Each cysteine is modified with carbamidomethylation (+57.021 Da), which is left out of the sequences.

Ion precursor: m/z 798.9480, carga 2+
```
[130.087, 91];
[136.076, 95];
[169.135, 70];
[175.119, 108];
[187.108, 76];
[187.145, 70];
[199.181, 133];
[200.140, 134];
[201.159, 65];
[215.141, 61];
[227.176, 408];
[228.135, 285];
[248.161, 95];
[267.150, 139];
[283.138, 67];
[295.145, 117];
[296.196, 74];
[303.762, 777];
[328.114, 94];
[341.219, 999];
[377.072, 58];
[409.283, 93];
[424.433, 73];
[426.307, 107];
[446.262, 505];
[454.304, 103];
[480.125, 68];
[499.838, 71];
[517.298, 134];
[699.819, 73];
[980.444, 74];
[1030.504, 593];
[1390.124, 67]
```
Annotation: 341.22: b3; 1030.50: y10; 446.26: y4; 227.18: b2; 228.14: internal-LN; 517.30: y5; 200.14: internal-LN-CO; 199.18: a2; 426.31: a4; 454.30: b4; 248.16: y2; 328.11: internal-PDD; 130.09: y1-NH3; 187.11: internal-SV
Candidates, best first:
* ILNLLPDDSVAPTTK (confidence 99%)
Chemical formula: C71H121N17O24
Mass error: +2.8 ppm
Share of listed intensity explained: 63%
Bonds covered: 7 of 14
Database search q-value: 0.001
Protein match: Serpin B10 (B8K249)
Protein positions: 166-180
Measured neutral mass: 1595.881 Da
Order taken from the database: P6-V10, P12-T13, T14-K15

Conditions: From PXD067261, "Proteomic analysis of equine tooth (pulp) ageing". The sample was obtained from Equus caballus. Sample details: material: dental pulp of cheek tooth; extract: guanidine hydrochloride extract. The digestion used trypsin. These spectra were measured on Q Exactive HF.